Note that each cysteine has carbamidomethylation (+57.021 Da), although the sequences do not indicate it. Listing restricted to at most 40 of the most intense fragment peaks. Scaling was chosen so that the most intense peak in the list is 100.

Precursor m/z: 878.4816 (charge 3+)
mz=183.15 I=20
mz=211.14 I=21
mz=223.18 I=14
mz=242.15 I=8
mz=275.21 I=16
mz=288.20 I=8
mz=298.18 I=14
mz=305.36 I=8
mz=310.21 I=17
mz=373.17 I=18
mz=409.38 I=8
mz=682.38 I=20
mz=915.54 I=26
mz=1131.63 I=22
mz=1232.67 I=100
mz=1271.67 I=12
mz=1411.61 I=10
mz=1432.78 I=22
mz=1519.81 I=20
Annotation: y2 +KK 275.21, y8 915.54, y10 +DT 1131.63, y11 +T 1232.67, y13 +SI 1432.78, y14 +S 1519.81, b4 373.17, b7 +PIV 682.38, int PI-28 183.15, int PI 211.14, int SPI 298.18, int PIV 310.21
Candidate: IGDSPIVLFTASSITDTEVAELVKK, fairly high
Modified residues: none
Mass error: +0.7 ppm
Explained intensity: 82%
Bonds covered: 8 of 24
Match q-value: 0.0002
Source protein: Putative signal transduction response regulator, receiver domain (NVIE_026340, A0A060HN81)
Protein positions: 72-96
Stretches of unproven order: I1-S4, P5-V7, L8-A11, S13-I14, D16-T17, E18-V23

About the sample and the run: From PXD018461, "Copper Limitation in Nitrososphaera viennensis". Taxonomy: Nitrososphaera viennensis EN76. Experimental condition: strain: EN76; material: cells; treatment: copper limitation (TETA chelator); time: 13 days; extract: TRIzol protein extract. Peptides were generated by digestion with trypsin. Data acquired on Q Exactive Plus. Charge deconvolution was applied to those fragments whose charge was readable.